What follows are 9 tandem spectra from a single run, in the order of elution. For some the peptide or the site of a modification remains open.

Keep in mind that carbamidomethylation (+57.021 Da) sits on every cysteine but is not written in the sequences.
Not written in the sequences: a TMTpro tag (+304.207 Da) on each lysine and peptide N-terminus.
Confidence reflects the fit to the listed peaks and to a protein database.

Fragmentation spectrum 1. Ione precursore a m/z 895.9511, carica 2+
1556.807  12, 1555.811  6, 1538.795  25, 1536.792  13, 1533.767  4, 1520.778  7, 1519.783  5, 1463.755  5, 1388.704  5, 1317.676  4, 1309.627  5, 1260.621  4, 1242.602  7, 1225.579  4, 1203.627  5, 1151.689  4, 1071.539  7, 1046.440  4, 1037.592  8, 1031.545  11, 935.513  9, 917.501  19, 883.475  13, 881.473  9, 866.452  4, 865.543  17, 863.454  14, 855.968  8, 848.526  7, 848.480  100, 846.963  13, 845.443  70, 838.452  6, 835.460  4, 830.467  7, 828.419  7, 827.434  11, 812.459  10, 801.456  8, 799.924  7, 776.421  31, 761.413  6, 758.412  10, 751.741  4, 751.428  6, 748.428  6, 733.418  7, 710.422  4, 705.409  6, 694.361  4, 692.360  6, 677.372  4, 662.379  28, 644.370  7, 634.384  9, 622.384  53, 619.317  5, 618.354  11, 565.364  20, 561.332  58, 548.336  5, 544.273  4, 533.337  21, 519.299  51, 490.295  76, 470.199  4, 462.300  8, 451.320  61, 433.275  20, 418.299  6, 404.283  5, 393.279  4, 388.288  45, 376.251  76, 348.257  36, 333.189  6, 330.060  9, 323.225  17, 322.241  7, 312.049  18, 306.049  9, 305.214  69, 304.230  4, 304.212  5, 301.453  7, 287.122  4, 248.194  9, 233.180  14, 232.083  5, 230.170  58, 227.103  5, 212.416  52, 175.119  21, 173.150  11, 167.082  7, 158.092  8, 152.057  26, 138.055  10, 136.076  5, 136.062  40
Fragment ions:
ion	m/z
y1	451.320
y2	565.364
y3	622.384
y4	751.428
y5	848.480
b1	376.251
b2	490.295
b3	561.332
b4	662.379
b5	776.421
y2-NH3	548.336
y4-H2O	733.418
y5-H2O	830.467
y6-H3PO4	917.501
y7-H3PO4	1031.545
y9-H3PO4	1203.627
y10-H3PO4	1317.676
b4-H2O	644.370
b5-H2O	758.412
b6-H3PO4	845.443
b8-H3PO4	1071.539
b10-H3PO4	1242.602
a1	348.257
a2	462.300
a3	533.337
a4	634.384
a5	748.428
prec-H3PO4++	846.963
PE internal	227.103
tag ion	305.214
Peptide candidates:
- ANATNS[Phospho]PEGNK | 99%

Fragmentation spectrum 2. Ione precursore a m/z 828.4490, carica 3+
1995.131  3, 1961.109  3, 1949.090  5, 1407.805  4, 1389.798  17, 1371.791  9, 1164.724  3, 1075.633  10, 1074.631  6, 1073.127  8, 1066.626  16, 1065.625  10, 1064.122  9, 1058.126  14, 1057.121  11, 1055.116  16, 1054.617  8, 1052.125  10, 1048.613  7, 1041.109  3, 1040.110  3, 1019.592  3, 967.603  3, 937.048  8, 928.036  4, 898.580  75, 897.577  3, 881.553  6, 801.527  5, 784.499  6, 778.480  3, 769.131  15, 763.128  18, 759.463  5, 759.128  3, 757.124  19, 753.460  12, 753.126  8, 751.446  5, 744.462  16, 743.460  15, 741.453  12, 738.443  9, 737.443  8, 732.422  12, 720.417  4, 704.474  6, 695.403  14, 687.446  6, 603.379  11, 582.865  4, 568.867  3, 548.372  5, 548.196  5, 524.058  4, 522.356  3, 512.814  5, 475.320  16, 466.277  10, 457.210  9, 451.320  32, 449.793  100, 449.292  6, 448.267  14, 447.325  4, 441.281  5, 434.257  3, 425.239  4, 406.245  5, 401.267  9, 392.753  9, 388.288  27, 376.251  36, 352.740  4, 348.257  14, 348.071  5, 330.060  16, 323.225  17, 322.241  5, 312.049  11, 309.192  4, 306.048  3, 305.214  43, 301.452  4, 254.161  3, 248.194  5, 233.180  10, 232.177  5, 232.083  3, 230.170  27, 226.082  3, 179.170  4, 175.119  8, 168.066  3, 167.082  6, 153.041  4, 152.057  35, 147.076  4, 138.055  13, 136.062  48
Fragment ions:
ion	m/z
y1	451.320
y3	704.474
y3++	352.740
y4	801.527
y4++	401.267
y5	898.580
y5++	449.793
b1	376.251
b2	475.320
b3	603.379
b4	732.422
b5	1164.724
b5++	582.865
y3-NH3	687.446
y4-NH3	784.499
y4-NH3++	392.753
y5-NH3	881.553
y5-NH3++	441.281
y6-H3PO4	967.603
a1	348.257
a2	447.325
PPPR internal	448.267
tag ion	305.214
Peptide candidates:
- AVQEKS[Phospho]SS[Phospho]PPPRK | 90%
- AVQEKSS[Phospho]S[Phospho]PPPRK | 5%

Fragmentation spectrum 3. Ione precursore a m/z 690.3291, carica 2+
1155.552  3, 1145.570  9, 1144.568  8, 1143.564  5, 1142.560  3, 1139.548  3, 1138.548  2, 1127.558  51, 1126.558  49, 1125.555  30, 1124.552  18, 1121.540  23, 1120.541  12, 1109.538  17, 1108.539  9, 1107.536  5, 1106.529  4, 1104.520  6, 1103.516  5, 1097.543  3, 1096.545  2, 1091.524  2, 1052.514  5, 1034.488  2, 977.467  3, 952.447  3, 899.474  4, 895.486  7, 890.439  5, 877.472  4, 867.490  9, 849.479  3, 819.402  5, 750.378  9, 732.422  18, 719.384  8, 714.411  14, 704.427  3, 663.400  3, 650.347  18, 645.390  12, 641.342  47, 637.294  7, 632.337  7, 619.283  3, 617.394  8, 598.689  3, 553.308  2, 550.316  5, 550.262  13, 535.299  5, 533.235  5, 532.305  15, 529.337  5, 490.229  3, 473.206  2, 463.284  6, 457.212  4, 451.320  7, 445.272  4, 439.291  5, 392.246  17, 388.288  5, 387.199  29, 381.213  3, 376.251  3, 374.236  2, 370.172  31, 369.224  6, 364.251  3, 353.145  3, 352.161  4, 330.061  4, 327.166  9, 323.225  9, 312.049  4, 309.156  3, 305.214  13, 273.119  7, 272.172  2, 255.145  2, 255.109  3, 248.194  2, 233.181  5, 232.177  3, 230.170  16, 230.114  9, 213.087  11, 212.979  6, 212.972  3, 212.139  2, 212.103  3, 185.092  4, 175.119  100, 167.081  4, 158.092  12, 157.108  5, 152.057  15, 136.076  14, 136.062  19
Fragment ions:
ion	m/z
y1	175.119
y3	387.199
y4	550.262
y5	637.294
y6	750.378
b1	392.246
b2	463.284
y1-H2O	157.108
y1-NH3	158.092
y2-NH3	273.119
y3-NH3	370.172
y4-NH3	533.235
y5-H2O	619.283
y7-H3PO4	819.402
y8-H3PO4	890.439
b2-H2O	445.272
b3-H3PO4	532.305
b4-H3PO4	645.390
b5-H3PO4	732.422
b6-H3PO4	895.486
a1	364.251
prec-H3PO4++	641.342
imm. Y	136.076
tag ion	305.214
Peptide candidates:
- SAS[Phospho]LSYPDR | 80%
- SASLS[Phospho]YPDR | 20%

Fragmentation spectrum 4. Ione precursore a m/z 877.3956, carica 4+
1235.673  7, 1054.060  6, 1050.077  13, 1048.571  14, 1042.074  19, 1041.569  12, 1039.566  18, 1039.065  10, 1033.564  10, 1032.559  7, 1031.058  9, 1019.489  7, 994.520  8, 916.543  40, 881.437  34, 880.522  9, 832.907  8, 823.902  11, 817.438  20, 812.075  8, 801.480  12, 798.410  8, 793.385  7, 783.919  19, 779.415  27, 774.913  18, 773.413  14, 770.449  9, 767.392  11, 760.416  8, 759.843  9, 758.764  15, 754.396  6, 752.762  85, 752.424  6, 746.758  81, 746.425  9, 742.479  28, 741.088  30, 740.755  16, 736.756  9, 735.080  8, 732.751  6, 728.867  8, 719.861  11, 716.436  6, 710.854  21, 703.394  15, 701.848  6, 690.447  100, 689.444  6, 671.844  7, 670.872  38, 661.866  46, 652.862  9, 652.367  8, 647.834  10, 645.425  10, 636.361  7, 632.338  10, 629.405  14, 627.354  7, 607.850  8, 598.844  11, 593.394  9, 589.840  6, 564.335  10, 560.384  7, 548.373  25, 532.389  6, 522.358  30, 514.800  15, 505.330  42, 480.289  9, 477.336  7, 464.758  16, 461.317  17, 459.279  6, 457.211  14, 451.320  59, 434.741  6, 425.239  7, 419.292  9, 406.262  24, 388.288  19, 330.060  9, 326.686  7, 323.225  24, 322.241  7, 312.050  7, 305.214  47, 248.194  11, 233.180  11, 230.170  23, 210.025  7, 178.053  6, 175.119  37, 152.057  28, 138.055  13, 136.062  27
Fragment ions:
ion	m/z
y1	175.119
y3	459.279
y7++	464.758
y11++	671.844
y12++	728.867
y13++	793.385
b1	406.262
b2	505.330
b3	652.367
b4	767.392
b6	881.437
b7	994.520
y12-H2O++	719.861
b4-CH4SO	703.394
b5-CH4SO	760.416
b6-CH4SO	817.438
a2	477.336
tag ion	305.214
Peptide candidates:
- TVM[Oxidation]DGGLES[Phospho]DGPNM[Oxidation]TENGLEDESRPQRR | 65%
- TVM[Oxidation]DGGLESDGPNM[Oxidation]T[Phospho]ENGLEDESRPQRR | 25%

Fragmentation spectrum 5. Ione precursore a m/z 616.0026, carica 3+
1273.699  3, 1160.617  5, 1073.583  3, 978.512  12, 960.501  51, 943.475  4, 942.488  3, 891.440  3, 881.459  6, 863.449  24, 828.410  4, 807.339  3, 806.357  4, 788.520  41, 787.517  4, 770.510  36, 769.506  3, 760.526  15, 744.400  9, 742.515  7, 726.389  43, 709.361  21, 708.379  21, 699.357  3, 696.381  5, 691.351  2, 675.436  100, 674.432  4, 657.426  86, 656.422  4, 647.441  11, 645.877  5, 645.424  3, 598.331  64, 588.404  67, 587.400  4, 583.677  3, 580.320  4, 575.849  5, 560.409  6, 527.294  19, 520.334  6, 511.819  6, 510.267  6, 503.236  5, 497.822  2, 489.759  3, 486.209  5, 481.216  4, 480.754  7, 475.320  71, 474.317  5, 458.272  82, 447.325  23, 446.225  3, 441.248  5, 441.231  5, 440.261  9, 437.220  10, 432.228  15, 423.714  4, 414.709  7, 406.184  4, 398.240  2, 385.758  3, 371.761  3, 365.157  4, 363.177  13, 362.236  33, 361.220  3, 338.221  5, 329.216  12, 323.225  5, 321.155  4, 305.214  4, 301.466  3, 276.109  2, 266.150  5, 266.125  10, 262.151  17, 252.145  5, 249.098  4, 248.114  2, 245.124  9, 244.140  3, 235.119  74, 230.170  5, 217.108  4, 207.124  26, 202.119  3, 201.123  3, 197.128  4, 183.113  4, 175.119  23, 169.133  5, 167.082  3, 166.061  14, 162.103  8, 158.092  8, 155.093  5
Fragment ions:
ion	m/z
y1	175.119
y2	262.151
y3	361.220
y4	458.272
y8++	481.216
b1	362.236
b2	475.320
b3	588.404
b4	675.436
b5	788.520
b7++	511.819
b8++	575.849
y1-NH3	158.092
y2-H2O	244.140
y2-NH3	245.124
y4-H2O	440.261
y4-NH3	441.248
y5-H3PO4	527.294
y6-H3PO4	598.331
y7-H3PO4	726.389
y7-H2O	806.357
y7-NH3	807.339
y8-H3PO4	863.449
y8-H3PO4++	432.228
y9-H3PO4	960.501
y9-H3PO4++	480.754
y10-H3PO4	1073.583
y11-H3PO4	1160.617
y12-H3PO4	1273.699
b4-H2O	657.426
b5-H2O	770.510
b10-H3PO4++	645.877
a2	447.325
a3	560.409
a4	647.441
a5	760.526
PV-CO internal	169.133
LS-H2O internal	183.113
PV internal	197.128
LS internal	201.123
PH-CO internal	207.124
PH internal	235.119
HQ internal	266.125
PHQ internal	363.177
tag ion	305.214
Peptide candidates:
- GILSLPHQAS[Phospho]PVSR | 99%

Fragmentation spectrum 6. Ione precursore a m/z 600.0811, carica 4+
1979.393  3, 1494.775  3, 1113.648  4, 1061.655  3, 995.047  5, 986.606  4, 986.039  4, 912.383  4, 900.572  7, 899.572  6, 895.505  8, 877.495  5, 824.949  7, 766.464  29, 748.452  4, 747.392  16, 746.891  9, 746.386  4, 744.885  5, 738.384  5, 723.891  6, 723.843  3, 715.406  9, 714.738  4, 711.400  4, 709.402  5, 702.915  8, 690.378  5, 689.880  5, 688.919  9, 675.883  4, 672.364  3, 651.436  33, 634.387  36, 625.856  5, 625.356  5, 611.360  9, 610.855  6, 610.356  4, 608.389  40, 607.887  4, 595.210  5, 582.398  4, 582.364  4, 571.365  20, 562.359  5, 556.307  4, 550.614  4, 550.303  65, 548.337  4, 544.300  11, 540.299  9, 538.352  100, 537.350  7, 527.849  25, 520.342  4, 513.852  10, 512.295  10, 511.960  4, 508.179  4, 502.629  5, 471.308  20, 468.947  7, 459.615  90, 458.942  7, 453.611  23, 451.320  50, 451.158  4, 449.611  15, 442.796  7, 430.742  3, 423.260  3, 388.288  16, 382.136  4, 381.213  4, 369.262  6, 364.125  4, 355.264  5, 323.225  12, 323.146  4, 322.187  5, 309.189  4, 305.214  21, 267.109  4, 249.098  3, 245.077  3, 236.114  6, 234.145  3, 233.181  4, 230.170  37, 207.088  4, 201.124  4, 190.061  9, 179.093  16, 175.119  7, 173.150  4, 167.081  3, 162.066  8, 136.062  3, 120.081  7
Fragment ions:
ion	m/z
y1	451.320
y2	538.352
y3	651.436
y4	766.464
y5	895.505
b1++	369.262
b2++	442.796
b3++	471.308
b4++	527.849
b5++	571.365
y2-H2O	520.342
y4-H2O	748.452
y5-H2O	877.495
b5-H2O++	562.359
b7-H3PO4++	634.387
b8-H3PO4++	702.915
b10-H3PO4++	824.949
HED-H2O internal	364.125
HED internal	382.136
imm. F	120.081
tag ion	305.214
Peptide candidates:
- KFGISGS[Phospho]HEDLSK | 65%
- KFGIS[Phospho]GSHEDLSK | 30%

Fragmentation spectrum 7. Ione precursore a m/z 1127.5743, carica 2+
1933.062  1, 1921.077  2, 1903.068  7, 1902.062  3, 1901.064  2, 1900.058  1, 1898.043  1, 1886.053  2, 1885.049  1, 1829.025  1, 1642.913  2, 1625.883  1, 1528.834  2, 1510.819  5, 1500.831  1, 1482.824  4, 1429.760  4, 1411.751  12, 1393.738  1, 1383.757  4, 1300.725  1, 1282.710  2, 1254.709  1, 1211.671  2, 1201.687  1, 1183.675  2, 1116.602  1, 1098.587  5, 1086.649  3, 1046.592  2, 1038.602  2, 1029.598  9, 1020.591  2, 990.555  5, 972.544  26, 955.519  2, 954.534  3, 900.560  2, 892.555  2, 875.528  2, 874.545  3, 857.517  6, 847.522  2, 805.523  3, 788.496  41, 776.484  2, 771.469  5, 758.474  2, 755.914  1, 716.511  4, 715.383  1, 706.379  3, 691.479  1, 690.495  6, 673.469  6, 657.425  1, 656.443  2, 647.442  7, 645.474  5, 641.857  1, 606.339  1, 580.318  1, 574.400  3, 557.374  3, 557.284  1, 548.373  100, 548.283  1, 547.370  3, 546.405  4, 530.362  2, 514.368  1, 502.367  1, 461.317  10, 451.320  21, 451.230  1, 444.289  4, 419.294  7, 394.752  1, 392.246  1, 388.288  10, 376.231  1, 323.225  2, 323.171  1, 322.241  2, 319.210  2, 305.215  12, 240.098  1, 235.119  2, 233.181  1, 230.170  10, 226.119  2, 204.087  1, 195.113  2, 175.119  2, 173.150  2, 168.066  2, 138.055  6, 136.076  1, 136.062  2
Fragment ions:
ion	m/z
y1	451.320
y2	548.373
y3	647.442
y4	776.484
y5	847.522
b1	461.317
b2	574.400
b3	673.469
b4	788.496
y2-H2O	530.362
y4-H2O	758.474
y8-H3PO4	1086.649
y9-H3PO4	1201.687
b2-NH3	557.374
b3-NH3	656.443
b4-NH3	771.469
b5-H3PO4	857.517
b6-H3PO4	972.544
a2	546.405
a3	645.474
tag ion	305.215
Peptide candidates:
- RLVDS[Phospho]DGS[Phospho]LAEVPK | 99%

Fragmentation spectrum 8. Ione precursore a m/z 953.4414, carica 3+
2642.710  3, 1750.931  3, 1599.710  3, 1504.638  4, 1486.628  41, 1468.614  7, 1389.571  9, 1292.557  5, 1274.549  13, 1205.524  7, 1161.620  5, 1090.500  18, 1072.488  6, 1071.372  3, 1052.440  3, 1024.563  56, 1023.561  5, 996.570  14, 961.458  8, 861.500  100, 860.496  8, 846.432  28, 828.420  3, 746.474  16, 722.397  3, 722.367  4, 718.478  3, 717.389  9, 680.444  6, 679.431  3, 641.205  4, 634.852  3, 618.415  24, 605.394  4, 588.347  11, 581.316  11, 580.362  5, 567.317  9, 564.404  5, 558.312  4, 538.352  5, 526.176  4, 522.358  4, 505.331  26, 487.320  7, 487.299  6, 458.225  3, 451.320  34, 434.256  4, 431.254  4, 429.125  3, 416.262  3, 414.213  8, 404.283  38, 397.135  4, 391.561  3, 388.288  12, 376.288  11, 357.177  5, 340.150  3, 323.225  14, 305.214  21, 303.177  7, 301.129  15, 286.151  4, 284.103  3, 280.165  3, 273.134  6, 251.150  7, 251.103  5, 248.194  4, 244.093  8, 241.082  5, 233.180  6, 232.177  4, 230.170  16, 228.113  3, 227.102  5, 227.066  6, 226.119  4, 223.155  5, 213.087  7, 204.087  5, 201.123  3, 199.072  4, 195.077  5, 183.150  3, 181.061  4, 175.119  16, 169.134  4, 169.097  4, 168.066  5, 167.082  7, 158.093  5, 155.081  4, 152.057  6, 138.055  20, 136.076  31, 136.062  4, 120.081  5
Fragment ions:
ion	m/z
y1	175.119
y2	303.177
y3	416.262
y4	487.299
y5	588.347
y6	717.389
y7	846.432
y8	961.458
y9	1090.500
y10	1205.524
b1	404.283
b2	505.331
b3	618.415
b4	746.474
b5	861.500
b6	1024.563
b7	1161.620
b7++	581.316
y1-NH3	158.093
y2-NH3	286.151
y7-H2O	828.420
y9-H2O	1072.488
y11-H3PO4	1274.549
y12-H3PO4	1389.571
y13-H3PO4	1486.628
y14-H3PO4	1599.710
b2-H2O	487.320
a1	376.288
a4	718.478
a6	996.570
PD internal	213.087
HL-CO internal	223.155
QD internal	244.093
HL internal	251.150
YH-CO internal	273.134
YH internal	301.129
LQD internal	357.177
YHL internal	414.213
TLQD internal	458.225
imm. Y	136.076
tag ion	305.214
Peptide candidates:
- VTLQDYHLPDS[Phospho]DEDEETAIQR | 99%

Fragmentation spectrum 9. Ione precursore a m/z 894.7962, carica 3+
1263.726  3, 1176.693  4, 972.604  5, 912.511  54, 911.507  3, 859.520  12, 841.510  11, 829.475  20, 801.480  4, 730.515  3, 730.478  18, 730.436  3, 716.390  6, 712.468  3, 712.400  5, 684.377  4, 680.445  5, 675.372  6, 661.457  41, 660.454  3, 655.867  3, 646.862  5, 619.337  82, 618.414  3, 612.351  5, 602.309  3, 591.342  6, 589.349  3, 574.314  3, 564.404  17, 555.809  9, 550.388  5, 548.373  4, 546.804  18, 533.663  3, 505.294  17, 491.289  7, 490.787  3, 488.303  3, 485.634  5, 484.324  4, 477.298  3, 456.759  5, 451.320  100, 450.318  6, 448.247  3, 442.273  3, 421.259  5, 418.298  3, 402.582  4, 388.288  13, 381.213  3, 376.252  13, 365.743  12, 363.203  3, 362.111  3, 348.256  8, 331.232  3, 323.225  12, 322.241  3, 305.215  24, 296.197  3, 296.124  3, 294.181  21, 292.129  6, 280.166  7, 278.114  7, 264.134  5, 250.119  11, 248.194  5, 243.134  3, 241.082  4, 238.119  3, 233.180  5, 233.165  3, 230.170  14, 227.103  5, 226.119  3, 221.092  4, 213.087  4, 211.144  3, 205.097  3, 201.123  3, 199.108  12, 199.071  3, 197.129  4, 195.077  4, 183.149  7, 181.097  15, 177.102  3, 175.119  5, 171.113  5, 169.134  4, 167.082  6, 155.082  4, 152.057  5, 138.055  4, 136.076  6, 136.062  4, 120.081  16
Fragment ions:
ion	m/z
y1	451.320
y2	564.404
y3	661.457
y3++	331.232
b1	376.252
b2	505.294
b3	619.337
b4	716.390
b5	829.475
y4-H3PO4	730.478
y4-H3PO4++	365.743
y5-H3PO4	859.520
y6-H3PO4	972.604
y8-H3PO4	1176.693
y9-H3PO4	1263.726
b3-NH3	602.309
b6-H3PO4	912.511
a1	348.256
a2	477.298
a3	591.342
a5	801.480
PT-CO internal	171.113
GF-CO internal	177.102
PT-H2O internal	181.097
PL-CO internal	183.149
PT internal	199.108
LS internal	201.123
GF internal	205.097
PL internal	211.144
LE internal	243.134
SGF internal	292.129
imm. F	120.081
tag ion	305.215
Peptide candidates:
- AENPLT[Phospho]PTLSGFLES[Phospho]PLK | 99%

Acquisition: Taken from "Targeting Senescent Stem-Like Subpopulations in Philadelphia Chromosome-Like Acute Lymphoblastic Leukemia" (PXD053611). Taxonomy: Mus musculus. Conditions of this sample: run type: fraction series; material: leukemia cells from xenograft; health: CRLF2-rearranged Ph-like B-cell acute lymphoblastic leukemia; treatment: ruxolitinib in vivo; extract: TiO2 phosphopeptide enrichment; mixed channels: ruxolitinib 0, 3, 7, 28, 56 days in two xenograft models; fraction: 15. Proteolysis: trypsin. How were the spectra acquired? On Q Exactive HF, using HCD.